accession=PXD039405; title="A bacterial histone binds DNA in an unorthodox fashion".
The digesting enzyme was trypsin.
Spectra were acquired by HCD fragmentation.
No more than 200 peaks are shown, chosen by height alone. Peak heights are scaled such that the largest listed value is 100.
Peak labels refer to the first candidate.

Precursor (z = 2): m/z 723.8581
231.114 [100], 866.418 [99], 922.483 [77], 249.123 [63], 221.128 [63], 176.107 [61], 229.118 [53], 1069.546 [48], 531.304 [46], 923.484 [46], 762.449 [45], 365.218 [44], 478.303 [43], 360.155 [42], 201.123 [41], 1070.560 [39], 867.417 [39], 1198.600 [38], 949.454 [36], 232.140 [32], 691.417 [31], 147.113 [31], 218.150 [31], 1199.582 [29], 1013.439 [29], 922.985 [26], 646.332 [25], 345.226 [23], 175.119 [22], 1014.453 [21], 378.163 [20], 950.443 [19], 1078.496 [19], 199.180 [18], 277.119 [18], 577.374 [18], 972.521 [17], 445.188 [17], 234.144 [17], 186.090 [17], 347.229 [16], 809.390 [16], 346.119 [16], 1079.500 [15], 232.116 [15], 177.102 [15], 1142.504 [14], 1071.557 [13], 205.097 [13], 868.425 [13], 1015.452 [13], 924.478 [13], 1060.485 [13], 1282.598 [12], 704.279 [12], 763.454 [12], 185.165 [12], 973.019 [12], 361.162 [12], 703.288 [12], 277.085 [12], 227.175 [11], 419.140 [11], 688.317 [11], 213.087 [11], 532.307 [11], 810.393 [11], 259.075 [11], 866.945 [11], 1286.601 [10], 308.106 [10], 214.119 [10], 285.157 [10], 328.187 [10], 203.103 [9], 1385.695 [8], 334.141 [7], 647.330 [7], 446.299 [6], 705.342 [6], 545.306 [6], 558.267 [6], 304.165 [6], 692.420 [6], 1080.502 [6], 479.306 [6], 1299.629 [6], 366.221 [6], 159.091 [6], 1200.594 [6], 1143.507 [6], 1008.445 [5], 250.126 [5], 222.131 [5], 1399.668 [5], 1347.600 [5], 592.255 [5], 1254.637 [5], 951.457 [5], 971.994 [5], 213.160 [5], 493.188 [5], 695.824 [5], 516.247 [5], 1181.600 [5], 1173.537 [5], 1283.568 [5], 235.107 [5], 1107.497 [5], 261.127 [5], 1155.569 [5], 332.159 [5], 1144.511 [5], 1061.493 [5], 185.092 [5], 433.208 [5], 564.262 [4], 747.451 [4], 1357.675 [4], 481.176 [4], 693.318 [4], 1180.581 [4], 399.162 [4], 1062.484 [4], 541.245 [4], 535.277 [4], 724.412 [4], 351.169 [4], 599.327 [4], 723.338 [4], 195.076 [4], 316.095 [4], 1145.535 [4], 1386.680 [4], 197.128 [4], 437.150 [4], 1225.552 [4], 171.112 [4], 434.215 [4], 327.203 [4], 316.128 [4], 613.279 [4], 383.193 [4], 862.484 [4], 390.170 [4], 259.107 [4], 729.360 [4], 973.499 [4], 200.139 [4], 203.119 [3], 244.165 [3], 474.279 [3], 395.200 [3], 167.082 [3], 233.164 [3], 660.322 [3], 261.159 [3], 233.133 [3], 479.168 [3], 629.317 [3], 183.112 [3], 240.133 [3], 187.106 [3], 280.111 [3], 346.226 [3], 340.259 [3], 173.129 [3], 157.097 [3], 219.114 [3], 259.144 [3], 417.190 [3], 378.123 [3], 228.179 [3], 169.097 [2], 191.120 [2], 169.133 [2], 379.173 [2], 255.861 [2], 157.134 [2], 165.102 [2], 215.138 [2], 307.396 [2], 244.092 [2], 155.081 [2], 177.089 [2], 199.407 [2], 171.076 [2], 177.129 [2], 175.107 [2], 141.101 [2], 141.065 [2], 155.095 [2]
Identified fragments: 147.11 [y1]; 185.17 [internal VL-28]; 191.12 [internal FA-28]; 200.14 [y2-18]; 201.12 [y2-17]; 213.16 [internal VL]; 214.12 [internal NV]; 218.15 [y2]; 219.11 [internal FA]; 221.13 [a2]; 222.13 [a2 13C]; 231.11 [b2-18]; 232.12 [b2-18 13C]; 233.16 [internal LF-28]; 249.12 [b2]; 250.13 [b2 13C]; 259.11 [internal EF-18]; 261.16 [internal LF]; 277.12 [internal EF]; 280.11 [internal FC[Carbamidomethyl]-28]; 285.16 [internal ANV]; 308.11 [internal FC[Carbamidomethyl]]; 327.20 [internal NVL]; 346.12 [internal C[Carbamidomethyl]AN]; 360.16 [b3-18]; 361.16 [b3-18 13C]; 365.22 [y3]; 366.22 [y3 13C]; 378.16 [b3]; 419.14 [internal EFC[Carbamidomethyl]-18]; 437.15 [internal EFC[Carbamidomethyl]]; 445.19 [internal C[Carbamidomethyl]ANV]; 478.30 [y4]; 479.31 [y4 13C]; 493.19 [internal FC[Carbamidomethyl]AN]; 535.28 [y9(2+)]; 577.37 [y5]; 691.42 [y6]; 692.42 [y6 13C]; 762.45 [y7]; 763.45 [y7 13C]; 922.48 [y8]; 923.48 [y8 13C]; 1069.55 [y9]; 1180.58 [y10-18]; 1198.60 [y10]; 1282.60 [b11-18]; 1283.57 [b11-17]; 1299.63 [y11]
Leading candidate: FTEFC[Carbamidomethyl]ANVLFAK
Certainty: almost certain, 99%
Lower-ranked matches: none found
Modifications: carbamidomethylation on C5
Formula: C68H99N15O18S
Precursor error: +0.2 ppm
Explained intensity: 43%
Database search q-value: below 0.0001
Order not shown by the fragments: none